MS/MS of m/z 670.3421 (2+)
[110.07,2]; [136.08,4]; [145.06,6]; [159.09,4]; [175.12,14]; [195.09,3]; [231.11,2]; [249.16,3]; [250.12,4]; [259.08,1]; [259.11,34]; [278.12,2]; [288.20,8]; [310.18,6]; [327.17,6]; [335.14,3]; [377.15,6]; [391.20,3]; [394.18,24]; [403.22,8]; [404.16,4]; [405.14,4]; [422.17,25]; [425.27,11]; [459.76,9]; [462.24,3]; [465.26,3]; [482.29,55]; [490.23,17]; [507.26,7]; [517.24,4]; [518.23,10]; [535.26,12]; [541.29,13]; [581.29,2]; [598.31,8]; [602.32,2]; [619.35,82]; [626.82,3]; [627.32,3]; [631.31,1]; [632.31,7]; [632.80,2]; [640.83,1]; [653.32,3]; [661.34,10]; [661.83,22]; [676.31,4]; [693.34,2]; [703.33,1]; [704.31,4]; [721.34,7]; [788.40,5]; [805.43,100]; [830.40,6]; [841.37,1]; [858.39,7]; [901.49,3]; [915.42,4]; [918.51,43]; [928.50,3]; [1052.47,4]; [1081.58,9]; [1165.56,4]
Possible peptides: {"SGNYLWHGHLR": 0.99}
PTMs: none | Theoretical neutral mass: 1338.6582 Da | Matched intensity: 91% | Bond coverage: 10 of 10 | Protein's organism: Homo sapiens | Observed mass: 1338.670 Da | Residues whose order the peaks leave open: none
Labelled peaks: y1 = 175.12; y2 = 288.20; y3 = 425.27; y4 = 482.29; y5 = 619.35; y5++ = 310.18; y6 = 805.43; y6++ = 403.22; y7 = 918.51; y7++ = 459.76; y8 = 1081.58; y8++ = 541.29; y9++ = 598.31; y10++ = 626.82; b2 = 145.06; b3 = 259.11; b4 = 422.17; b5 = 535.26; b6 = 721.34; b7 = 858.39; b8 = 915.42; b9 = 1052.47; b10 = 1165.56; y4-NH3 = 465.26; y5-NH3 = 602.32; y6-NH3 = 788.40; y7-NH3 = 901.49; b4-H2O = 404.16; b4-NH3 = 405.14; b5-H2O = 517.24; b5-NH3 = 518.23; b6-H2O = 703.33; b6-NH3 = 704.31; b7-NH3 = 841.37; a3 = 231.11; a4 = 394.18; a5 = 507.26; a6 = 693.34; a7 = 830.40; prec-H2O++ = 661.34; prec-NH3++ = 661.83; internal-HG = 195.09; internal-NY-CO = 250.12; internal-NY = 278.12; internal-GNY = 335.14; internal-NYL = 391.20; imm. H = 110.07; imm. Y = 136.08; imm. W = 159.09

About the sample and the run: The biological source of the sample is Homo sapiens. Digested with trypsin. The data were collected using HCD fragmentation.